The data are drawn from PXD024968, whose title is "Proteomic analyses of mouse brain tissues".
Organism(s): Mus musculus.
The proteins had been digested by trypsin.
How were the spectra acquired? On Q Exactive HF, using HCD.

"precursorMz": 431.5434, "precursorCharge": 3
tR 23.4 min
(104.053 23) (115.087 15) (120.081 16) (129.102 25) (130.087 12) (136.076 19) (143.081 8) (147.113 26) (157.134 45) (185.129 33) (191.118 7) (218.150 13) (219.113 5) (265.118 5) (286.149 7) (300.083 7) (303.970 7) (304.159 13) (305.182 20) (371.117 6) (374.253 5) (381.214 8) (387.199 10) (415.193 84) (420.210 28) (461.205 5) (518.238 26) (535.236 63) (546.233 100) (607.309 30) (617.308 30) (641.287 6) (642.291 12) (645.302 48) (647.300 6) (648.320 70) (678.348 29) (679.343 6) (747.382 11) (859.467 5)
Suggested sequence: REEMVLDDSAK [0.99]
PTMs: none
Monoisotopic mass: 1291.6078 Da
Precursor mass error: +0.4 ppm
Share of listed intensity explained: 67%
Bond coverage: 9 of 10
Protein: Sarcoplasmic/endoplasmic reticulum calcium ATPase 1 (Atp2a1, Q8R429)
Ion assignments: 147.113 [y_1]; 218.150 [y_2]; 305.182 [y_3]; 420.210 [y_4]; 535.236 [y_5]; 648.320 [y_6]; 747.382 [y_7]; 286.149 [b_2]; 415.193 [b_3]; 546.233 [b_4]; 645.302 [b_5]; 129.102 [y_1-H2O]; 130.087 [y_1-NH3]; 387.199 [a_3]; 518.238 [a_4]; 617.308 [a_5]; 104.053 [Imm-M]